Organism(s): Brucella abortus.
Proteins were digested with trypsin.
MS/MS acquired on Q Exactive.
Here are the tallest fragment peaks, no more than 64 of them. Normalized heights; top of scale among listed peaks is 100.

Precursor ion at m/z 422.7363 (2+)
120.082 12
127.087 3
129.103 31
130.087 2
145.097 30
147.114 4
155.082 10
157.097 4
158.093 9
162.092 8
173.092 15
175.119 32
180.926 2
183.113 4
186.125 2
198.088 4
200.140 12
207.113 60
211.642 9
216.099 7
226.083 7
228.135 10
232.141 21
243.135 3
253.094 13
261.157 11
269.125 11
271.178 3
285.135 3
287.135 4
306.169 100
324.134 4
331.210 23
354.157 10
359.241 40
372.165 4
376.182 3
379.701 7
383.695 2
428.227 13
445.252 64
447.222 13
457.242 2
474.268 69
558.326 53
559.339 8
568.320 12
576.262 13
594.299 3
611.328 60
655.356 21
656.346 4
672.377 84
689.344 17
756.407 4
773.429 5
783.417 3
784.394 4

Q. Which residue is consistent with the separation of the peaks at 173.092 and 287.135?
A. The spacing of 114.043 matches asparagine (N), whose residue mass is 114.043.

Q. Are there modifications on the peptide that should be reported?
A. The answer is no.

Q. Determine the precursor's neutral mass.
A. With 1.00728 as the proton mass, (m/z − 1.00728) × 2 = 843.458 Da.

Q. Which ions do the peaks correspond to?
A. 175.119 [y1], 232.141 [y2], 331.210 [y3], 445.252 [y4], 672.377 [y6], 773.429 [y7], 173.092 [b2], 287.135 [b3], 158.093 [y1-NH3], 428.227 [y4-NH3], 655.356 [y6-NH3], 756.407 [y7-NH3], 155.082 [b2-H2O], 269.125 [b3-H2O], 145.097 [a2], 129.103 [int(VG-CO)], 157.097 [int(VG)], 198.088 [int(TN-H2O)], 200.140 [int(NL-CO)], 216.099 [int(TN)], 228.135 [int(NL)]

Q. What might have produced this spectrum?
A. ATNLNVGR
How sure: 99%

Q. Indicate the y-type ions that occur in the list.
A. y1, y2, y3, y4, y6 and y7.

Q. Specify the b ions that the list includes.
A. b2 and b3.